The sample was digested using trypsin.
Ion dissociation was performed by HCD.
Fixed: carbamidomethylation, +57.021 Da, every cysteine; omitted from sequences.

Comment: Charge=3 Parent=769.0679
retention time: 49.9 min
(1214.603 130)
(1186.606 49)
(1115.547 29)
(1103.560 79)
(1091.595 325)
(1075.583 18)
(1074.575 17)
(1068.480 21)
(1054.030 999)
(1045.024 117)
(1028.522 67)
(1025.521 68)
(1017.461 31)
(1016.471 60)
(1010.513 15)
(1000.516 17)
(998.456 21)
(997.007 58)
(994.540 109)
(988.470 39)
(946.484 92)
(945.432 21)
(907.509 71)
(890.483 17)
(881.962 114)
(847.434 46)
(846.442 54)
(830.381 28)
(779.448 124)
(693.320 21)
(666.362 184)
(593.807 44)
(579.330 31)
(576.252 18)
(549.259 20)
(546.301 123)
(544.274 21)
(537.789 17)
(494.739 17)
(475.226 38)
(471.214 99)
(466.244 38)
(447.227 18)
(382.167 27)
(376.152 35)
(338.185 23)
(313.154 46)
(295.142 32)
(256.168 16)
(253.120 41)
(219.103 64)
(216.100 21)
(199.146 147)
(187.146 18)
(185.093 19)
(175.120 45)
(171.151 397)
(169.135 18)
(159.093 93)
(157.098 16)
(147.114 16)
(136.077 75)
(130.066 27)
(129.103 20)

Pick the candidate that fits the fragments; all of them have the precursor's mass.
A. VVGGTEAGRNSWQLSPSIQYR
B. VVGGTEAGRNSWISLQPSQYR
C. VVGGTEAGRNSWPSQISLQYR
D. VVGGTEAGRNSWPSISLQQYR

C, i.e. VVGGTEAGRNSWPSQISLQYR. Per candidate, the matched b and y ions number 18 for A, 16 for B, 21 for C and 18 for D.

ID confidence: confident, 99%
Annotation: 175.120 is y1 +R, 338.185 is y2 +Y, 466.244 is y3 +Q, 579.330 is y4 +L, 666.362 is y5 +S, 779.448 is y6 +I, 907.509 is y7 +Q, 994.540 is y8 +S, 1091.595 is y9 +P, 546.301 is y9^2, 846.442 is y14^2, 881.962 is y15^2 +A, 946.484 is y16^2 +E, 997.007 is y17^2 +T, 1025.521 is y18^2 +G, 1054.030 is y19^2 +G, 1103.560 is y20^2 +V, 199.146 is b2 +VV, 256.168 is b3 +G, 1028.522 is b11, 1214.603 is b12 +W, 890.483 is y7-NH3, 1074.575 is y9-NH3, 537.789 is y9-NH3^2, 1045.024 is y19-H2O^2, 1010.513 is b11-H2O, 171.151 is a2, 1186.606 is a12, 129.103 is int VG-CO, 157.098 is int VG, 185.093 is int PS, 216.100 is int SQ, 295.142 is int PSQ-H2O, 313.154 is int PSQ, 136.077 is Imm-Y, 159.093 is Imm-W, 1075.583 is y9-NH3 M+1